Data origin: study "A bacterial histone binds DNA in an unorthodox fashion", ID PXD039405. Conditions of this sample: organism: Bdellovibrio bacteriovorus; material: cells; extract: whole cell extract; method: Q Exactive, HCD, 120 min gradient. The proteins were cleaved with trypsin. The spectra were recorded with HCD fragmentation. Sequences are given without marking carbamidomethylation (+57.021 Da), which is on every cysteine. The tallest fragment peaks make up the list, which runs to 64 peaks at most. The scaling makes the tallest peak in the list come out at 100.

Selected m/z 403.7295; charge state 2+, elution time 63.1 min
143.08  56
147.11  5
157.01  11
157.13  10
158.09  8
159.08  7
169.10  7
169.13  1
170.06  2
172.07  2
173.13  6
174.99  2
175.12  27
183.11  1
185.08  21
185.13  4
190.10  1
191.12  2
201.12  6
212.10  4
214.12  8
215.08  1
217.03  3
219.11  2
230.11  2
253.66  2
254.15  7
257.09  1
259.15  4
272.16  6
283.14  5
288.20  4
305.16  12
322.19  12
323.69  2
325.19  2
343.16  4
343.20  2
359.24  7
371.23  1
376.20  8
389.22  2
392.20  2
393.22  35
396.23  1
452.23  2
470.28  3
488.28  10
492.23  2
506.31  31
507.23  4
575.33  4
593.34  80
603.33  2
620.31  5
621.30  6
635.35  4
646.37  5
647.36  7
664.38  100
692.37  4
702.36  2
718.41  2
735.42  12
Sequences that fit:
  AAASLAFR [confident, 99%]
Elemental formula: C36H59N11O10
Calculated mass: 805.4446 Da
Intensity explained: 77%
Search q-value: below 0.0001
Species: Bdellovibrio bacteriovorus
Annotation: y1 +R = 175.12, y2 +F = 322.19, y3 +A = 393.22, y4 +L = 506.31, y4^2 = 253.66, y5 +S = 593.34, y6 +A = 664.38, y7 +A = 735.42, b2 +AA = 143.08, b3 +A = 214.12, y1-NH3 = 158.09, y2-NH3 = 305.16, y3-NH3 = 376.20, y5-H2O = 575.33, y6-H2O = 646.37, y6-H2O^2 = 323.69, b4-H2O = 283.14, b5-H2O = 396.23, int LA-CO = 157.13, int AS = 159.08, int SL-CO = 173.13, int SL-H2O = 183.11, int LA = 185.13, int AF-CO = 191.12, int SL = 201.12, int AAS-H2O = 212.10, int AF = 219.11, int AAS = 230.11, int ASL-H2O = 254.15, int ASL = 272.16, int AASL = 343.20